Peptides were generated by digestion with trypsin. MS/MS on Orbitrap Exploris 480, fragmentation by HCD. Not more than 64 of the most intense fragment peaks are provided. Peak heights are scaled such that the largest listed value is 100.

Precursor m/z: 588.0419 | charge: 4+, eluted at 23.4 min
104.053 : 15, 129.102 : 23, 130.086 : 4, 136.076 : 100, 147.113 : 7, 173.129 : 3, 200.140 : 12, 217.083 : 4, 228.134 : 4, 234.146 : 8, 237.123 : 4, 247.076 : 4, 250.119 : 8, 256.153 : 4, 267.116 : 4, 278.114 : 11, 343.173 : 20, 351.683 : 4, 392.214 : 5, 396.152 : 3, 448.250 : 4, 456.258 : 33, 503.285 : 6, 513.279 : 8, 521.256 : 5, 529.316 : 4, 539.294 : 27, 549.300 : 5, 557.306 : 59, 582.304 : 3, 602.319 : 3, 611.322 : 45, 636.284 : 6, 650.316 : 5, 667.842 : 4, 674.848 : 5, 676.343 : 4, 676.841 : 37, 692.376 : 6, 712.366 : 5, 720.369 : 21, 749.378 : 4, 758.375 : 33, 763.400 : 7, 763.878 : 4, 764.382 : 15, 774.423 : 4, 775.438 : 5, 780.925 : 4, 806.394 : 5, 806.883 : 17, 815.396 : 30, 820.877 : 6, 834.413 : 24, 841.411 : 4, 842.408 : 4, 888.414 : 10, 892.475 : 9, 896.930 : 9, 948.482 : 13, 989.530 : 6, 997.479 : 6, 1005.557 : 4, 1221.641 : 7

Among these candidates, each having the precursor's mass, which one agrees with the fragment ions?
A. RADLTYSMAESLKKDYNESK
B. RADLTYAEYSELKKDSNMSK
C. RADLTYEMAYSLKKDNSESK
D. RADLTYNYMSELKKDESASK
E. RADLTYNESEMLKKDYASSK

The answer is D. Matching b and y ions: 8 for A, 8 for B, 8 for C, 21 for D and 11 for E.

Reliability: 0.99
Fragment matches:
ion	m/z
immonium Y	136.076
b5	557.306
y11++	611.322
y12++	676.841
y13++	758.375
b4	456.258
y14++	815.396
b5-H2O	539.294
b7	834.413
y1-H2O	129.102
b6	720.369
b3	343.173
y14-NH3++	806.883
y7	764.382
immonium M	104.053
internal YN	278.114
y15-NH3++	888.414
y15++	896.930
y8	892.475
y2	234.146
internal YN-CO	250.119
y1	147.113
y11	1221.641
y6	636.284
y9++	503.285
b8	997.479
a6	692.376
y4	392.214
y5	521.256
y14-H2O++	806.394
y9	1005.557
y1-NH3	130.086
b6-H2O++	351.683
y13-H2O++	749.378
internal SE	217.083
y12-H2O++	667.842
y11-H2O++	602.319